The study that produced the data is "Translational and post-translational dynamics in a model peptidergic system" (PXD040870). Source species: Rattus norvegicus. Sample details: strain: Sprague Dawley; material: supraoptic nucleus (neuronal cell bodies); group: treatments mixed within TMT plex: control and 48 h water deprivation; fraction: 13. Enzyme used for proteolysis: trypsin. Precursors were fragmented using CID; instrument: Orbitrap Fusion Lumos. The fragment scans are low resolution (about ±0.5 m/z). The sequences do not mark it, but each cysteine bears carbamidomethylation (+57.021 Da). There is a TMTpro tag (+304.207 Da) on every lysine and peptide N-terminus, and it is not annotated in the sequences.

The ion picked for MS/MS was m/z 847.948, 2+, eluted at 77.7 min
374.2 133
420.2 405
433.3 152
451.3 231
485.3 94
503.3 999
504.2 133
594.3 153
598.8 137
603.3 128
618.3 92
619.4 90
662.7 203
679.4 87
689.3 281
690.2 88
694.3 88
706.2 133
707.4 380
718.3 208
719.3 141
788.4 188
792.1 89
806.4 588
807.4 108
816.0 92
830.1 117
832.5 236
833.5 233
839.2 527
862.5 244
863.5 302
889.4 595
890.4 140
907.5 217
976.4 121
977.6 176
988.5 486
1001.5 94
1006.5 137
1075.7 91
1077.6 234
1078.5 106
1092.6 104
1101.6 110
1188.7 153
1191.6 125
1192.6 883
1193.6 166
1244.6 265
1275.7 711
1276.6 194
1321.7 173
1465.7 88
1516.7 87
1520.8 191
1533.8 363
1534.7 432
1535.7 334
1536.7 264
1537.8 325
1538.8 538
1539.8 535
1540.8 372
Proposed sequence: DSSLVTVADEAQR (0.99)
Calculated mass: 1693.8807 Da
Share of listed intensity explained: 55%
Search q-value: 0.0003
From protein: Zinc finger, DBF-type containing 2 (Zdbf2, D4A582)
Location: 629-641
Organism: Rattus norvegicus
Precursor neutral mass: 1693.881 Da
What each peak is: y3 = 374.2 | b1 = 420.2 | y4-H2O = 485.3 | y4 = 503.3 | y4 isotope = 504.2 | b3 = 594.3 | y5 = 618.3 | a4 = 679.4 | y6 = 689.3 | y6 isotope = 690.2 | b4 = 707.4 | y7 or b5-H2O = 788.4 | b5 = 806.4 | b5 isotope = 807.4 | precursor-H2O^2 = 839.2 | y8 = 889.4 | y8 isotope = 890.4 | b6 = 907.5 | y9 = 988.5 | b7 = 1006.5 | b8 = 1077.6 | b8 isotope = 1078.5 | y10 = 1101.6 | y11 = 1188.7 | b9 = 1192.6 | b9 isotope = 1193.6 | y12 = 1275.7 | y12 isotope = 1276.6 | b10 = 1321.7 | b12 = 1520.8